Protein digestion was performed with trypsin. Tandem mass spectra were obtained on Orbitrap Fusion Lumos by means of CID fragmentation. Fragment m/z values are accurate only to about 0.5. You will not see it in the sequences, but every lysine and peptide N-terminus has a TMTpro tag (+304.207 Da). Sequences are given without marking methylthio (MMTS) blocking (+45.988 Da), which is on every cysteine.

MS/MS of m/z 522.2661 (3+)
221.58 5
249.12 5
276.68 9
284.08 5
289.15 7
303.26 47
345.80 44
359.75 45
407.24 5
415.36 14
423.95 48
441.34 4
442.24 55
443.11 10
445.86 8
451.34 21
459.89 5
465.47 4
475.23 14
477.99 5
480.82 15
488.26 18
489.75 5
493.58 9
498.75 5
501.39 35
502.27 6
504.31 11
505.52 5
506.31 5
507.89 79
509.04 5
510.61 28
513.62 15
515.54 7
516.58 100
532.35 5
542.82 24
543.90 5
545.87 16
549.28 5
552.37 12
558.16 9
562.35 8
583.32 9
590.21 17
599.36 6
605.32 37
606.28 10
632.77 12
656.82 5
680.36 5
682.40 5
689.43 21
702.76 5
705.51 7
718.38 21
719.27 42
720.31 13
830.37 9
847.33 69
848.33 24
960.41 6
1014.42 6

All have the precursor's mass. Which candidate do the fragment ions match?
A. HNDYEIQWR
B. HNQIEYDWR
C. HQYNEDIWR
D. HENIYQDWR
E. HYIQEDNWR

Candidate E: HYIQEDNWR. Per candidate, the matched b and y ions number 5 for A, 5 for B, 9 for C, 4 for D and 16 for E.

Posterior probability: 99%
Fragment annotation:
parent-H2O+++	516.58
y6	847.33
b1	442.24
b4++	423.95
b2++	303.26
b3++	359.75
y5	719.27
b2	605.32
y6 isotope	848.33
b3	718.38
b5++	488.26
y4	590.21
b6++	545.87
y7++	480.82
y3	475.23
y5 isotope	720.31
b1 isotope	443.11
b2 isotope	606.28
y8++	562.35
y7	960.41
b1++	221.58